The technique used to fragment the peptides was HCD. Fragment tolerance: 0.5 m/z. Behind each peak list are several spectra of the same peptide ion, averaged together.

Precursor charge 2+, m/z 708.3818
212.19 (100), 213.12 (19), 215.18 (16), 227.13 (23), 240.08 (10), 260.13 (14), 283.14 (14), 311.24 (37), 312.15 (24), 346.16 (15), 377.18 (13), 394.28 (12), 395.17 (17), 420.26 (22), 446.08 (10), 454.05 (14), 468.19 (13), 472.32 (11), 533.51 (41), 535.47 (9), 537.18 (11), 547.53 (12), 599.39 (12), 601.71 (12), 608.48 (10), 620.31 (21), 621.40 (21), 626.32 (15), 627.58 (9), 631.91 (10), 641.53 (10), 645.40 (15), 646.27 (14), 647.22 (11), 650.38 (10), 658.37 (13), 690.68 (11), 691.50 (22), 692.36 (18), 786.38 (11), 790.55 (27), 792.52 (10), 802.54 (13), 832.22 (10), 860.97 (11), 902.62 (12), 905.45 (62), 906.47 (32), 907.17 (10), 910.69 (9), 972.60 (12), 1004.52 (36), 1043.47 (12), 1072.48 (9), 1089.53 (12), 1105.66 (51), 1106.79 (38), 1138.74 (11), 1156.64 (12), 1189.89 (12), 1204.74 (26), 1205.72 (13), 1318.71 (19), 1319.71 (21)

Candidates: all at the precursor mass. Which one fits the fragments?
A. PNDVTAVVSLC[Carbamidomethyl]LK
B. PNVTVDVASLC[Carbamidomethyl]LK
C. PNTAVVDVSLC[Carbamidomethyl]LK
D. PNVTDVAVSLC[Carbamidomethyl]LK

B, PNVTVDVASLC[Carbamidomethyl]LK. How many b and y ions match? 9 for A, 16 for B, 8 for C and 13 for D.

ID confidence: 99%
Explained peaks: b2 212.19, y2 260.13, a3 283.14, b3 311.24, b4-18 394.28, b4-17 395.17, y3 420.26, y4 533.51, y5 620.31, b6 626.32, y6 691.50, y7 790.55, y8 905.45, y8 M+1 906.47, y9 1004.52, y10 1105.66, y10 M+1 1106.79, b11 1156.64, y11 1204.74, y11 M+1 1205.72, y12 1318.71